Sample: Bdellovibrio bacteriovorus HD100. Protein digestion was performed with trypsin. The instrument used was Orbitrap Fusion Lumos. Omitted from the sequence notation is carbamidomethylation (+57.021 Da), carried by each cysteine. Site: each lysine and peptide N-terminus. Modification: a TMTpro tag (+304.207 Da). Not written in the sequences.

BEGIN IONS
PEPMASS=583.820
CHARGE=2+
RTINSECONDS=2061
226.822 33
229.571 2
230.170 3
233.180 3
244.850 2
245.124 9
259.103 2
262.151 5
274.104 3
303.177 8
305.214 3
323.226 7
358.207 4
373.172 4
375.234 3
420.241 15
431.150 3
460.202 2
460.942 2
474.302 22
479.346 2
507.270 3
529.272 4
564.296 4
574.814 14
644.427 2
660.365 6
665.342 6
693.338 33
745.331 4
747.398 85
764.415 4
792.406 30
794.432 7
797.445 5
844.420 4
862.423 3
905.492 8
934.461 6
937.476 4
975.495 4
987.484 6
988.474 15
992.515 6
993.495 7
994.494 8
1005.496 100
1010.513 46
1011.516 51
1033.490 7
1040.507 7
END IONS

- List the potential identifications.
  {"DSGEVISR": "99%"}

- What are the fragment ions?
    245.124 y2-NH3
  262.151 y2
  274.104 SGE internal
  305.214 whole tag
  358.207 y3-NH3
  373.172 SGEV internal
  375.234 y3
  420.241 b1
  474.302 y4
  507.270 b2
  564.296 b3
  574.814 precursor-H2O²⁺
  660.365 y6
  665.342 a4
  693.338 b4
  747.398 y7
  764.415 a5
  792.406 b5
  905.492 b6
  992.515 b7

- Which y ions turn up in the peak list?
  y2, y3, y4, y6 and y7.

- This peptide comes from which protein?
  Uncharacterized protein (Bd3553, Q6MHI9), residues 238 to 245.

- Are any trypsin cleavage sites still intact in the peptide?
  No missed sites.

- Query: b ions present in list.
  b1, b2, b3, b4, b5, b6 and b7.